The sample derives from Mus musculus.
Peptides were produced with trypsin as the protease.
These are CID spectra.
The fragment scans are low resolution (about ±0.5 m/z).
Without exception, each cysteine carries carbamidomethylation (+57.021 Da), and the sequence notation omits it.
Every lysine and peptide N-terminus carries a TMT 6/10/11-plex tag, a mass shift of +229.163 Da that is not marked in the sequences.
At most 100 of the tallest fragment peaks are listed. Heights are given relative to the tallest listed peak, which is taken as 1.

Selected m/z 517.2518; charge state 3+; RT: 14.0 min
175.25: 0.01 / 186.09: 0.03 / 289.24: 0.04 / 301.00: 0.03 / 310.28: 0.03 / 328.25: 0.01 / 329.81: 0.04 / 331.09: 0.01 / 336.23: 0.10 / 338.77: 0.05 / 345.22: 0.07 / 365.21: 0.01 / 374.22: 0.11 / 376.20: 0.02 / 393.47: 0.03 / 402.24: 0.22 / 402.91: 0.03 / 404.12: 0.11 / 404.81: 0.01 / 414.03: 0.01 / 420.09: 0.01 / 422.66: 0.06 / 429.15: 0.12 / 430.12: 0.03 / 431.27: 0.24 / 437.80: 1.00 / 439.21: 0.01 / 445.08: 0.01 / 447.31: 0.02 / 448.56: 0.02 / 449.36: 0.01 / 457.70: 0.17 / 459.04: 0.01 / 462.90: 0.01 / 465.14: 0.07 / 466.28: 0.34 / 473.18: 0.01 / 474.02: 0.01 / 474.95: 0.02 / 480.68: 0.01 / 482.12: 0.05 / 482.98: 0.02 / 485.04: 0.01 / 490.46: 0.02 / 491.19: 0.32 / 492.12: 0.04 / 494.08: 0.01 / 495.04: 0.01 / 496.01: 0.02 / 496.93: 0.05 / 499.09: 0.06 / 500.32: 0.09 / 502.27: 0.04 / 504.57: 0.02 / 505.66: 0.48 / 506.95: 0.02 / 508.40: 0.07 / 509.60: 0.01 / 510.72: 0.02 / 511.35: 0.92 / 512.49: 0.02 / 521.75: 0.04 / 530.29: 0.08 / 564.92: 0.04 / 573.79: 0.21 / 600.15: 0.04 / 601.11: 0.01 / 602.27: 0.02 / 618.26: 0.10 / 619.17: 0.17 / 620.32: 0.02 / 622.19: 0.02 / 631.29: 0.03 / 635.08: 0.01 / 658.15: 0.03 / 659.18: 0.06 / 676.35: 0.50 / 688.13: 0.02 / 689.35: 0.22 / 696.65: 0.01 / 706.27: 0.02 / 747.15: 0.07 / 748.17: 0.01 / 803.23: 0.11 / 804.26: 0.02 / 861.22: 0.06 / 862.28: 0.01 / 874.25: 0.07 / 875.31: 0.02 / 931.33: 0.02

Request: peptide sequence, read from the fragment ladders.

The precursor sits at m/z 517.2518 with charge 3+, so the neutral mass is 1548.734 Da.

y fragments, read from the C-terminus, starting with one water and one proton (19.018):
y2 289.24: +270.22 = possibly N + R (order not shown)
y3 404.12: +114.88 = D
y4 491.19: +87.07 = S
y5 619.17: +127.98 = Q
y6 676.35: +57.18 = G
y7 747.15: +70.80 = A
y8 861.22: +114.07 = N
From the last y ion to the whole peptide (MH+): 688.52 = a gap, left open

b ladder (N-terminus first), start = proton (1.007):
b1 301.00: +299.99 = A with the terminal +229.16
b? 618.26: +317.26 = possibly M + W (order not shown)
b? 689.35: +71.09 = A
b? 803.23: +113.88 = N
b? 874.25: +71.02 = A
b? 931.33: +57.08 = G

These singly charged ions give only part of the sequence: A<317.26>ANAGQSD<270.22>.

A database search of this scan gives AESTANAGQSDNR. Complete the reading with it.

EST accounts for the 317.26 gap (calc. 317.122).
NR accounts for the 270.22 gap (calc. 270.144).
Total: 1548.733 Da calculated, 1548.734 Da from the precursor.

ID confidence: almost certain
Annotation: 289.24 y2; 301.00 b1; 338.77 y6(2+); 374.22 y7(2+); 402.24 a2 or b6(2+); 404.12 y3; 429.15 b7-18(2+) or b7-17(2+); 431.27 y8(2+); 437.80 b7(2+); 466.28 b8(2+); 491.19 y4; 492.12 y4 M+1; 511.35 parent-18(3+); 530.29 b9(2+); 573.79 b10(2+); 618.26 b4; 619.17 y5; 620.32 y5 M+1; 631.29 b11(2+); 676.35 y6; 689.35 b5; 747.15 y7; 748.17 y7 M+1; 803.23 b6; 804.26 b6 M+1; 861.22 y8; 862.28 y8 M+1; 874.25 b7; 875.31 b7 M+1; 931.33 b8